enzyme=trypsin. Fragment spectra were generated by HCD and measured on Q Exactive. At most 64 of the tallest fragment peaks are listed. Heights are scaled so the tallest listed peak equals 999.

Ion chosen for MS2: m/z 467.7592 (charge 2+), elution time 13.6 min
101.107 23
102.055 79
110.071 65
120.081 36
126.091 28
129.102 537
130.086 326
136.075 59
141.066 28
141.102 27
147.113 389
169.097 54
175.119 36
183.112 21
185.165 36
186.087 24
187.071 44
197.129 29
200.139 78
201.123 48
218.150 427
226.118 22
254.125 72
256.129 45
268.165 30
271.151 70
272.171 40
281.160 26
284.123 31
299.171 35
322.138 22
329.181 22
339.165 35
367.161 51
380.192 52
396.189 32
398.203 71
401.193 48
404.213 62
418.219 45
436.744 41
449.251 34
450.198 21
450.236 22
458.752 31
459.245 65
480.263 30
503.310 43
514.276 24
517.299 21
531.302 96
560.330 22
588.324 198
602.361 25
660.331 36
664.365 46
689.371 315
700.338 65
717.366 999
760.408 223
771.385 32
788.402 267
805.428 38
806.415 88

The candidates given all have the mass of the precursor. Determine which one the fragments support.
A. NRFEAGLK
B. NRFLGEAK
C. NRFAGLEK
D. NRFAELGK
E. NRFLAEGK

B, sequence NRFLGEAK. Number of matched b and y ions: 6 for A, 11 for B, 6 for C, 6 for D and 8 for E.

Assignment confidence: 0.99
Marked peaks:
m/z 101.107: immonium K
m/z 102.055: immonium E
m/z 120.081: immonium F
m/z 129.102: y1-H2O
m/z 130.086: y1-NH3
m/z 147.113: y1
m/z 187.071: internal GE
m/z 200.139: y2-H2O
m/z 201.123: y2-NH3
m/z 218.150: y2
m/z 254.125: b2-NH3
m/z 271.151: b2
m/z 329.181: y3-H2O
m/z 401.193: b3-NH3
m/z 404.213: y4
m/z 418.219: b3
m/z 458.752: precursor-H2O(2+)
m/z 459.245: precursor-NH3(2+)
m/z 503.310: a4
m/z 514.276: b4-NH3
m/z 517.299: y5
m/z 531.302: b4
m/z 560.330: a5
m/z 588.324: b5
m/z 664.365: y6
m/z 689.371: a6
m/z 700.338: b6-NH3
m/z 717.366: b6
m/z 760.408: a7
m/z 771.385: b7-NH3
m/z 788.402: b7